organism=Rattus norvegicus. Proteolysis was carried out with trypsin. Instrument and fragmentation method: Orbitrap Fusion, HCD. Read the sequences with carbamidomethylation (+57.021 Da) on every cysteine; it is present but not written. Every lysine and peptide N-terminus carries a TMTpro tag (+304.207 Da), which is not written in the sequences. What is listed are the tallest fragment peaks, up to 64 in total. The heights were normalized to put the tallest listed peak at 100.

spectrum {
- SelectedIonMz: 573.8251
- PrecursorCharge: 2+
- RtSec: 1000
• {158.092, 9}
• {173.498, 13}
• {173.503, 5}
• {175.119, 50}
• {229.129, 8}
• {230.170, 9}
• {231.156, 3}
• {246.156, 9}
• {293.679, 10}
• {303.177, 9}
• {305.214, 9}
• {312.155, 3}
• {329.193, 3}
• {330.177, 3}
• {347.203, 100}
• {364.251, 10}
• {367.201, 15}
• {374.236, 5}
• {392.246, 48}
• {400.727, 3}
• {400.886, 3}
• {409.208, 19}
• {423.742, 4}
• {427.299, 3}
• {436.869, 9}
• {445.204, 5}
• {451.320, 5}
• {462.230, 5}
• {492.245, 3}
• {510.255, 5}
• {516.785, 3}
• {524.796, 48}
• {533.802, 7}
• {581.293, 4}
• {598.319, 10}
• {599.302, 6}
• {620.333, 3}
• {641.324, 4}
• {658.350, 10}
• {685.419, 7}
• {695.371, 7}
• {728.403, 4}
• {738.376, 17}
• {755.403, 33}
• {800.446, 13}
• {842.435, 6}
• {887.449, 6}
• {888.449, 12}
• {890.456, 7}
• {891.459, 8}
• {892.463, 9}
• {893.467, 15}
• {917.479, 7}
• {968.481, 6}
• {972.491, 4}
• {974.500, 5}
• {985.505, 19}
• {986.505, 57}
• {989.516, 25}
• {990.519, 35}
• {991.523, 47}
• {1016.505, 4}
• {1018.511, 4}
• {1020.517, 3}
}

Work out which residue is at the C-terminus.
Arginine, symbol R.

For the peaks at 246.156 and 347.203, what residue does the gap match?
The spacing of 101.047 matches threonine (T), whose residue mass is 101.048.

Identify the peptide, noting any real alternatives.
{"SPPVDTAR": "near certain"}

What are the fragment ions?
347.20 (y3) | 175.12 (y1) | 392.25 (b1) | 755.40 (y7) | 409.21 (PPVD internal) | 738.38 (y7-NH3) | 800.45 (b5) | 364.25 (a1) | 658.35 (y6) | 158.09 (y1-NH3) | 305.21 (whole tag) | 246.16 (y2) | 229.13 (y2-NH3) | 685.42 (b4) | 445.20 (y4-NH3) | 510.26 (PPVDT internal) | 462.23 (y4) | 581.29 (PPVDTA internal) | 641.32 (y6-NH3) | 329.19 (y3-H2O) | 312.16 (PVD internal) | 330.18 (y3-NH3)

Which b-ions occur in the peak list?
b1, b4 and b5.

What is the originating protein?
Capping protein regulator and myosin 1 linker 1 (Carmil1, A0A8I6A2B1), residues 1105 to 1112; the same sequence is also encoded elsewhere (other genes: 1).

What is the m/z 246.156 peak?
m/z 246.156 represents y2, namely the last 2 residues (AR), charge 1+.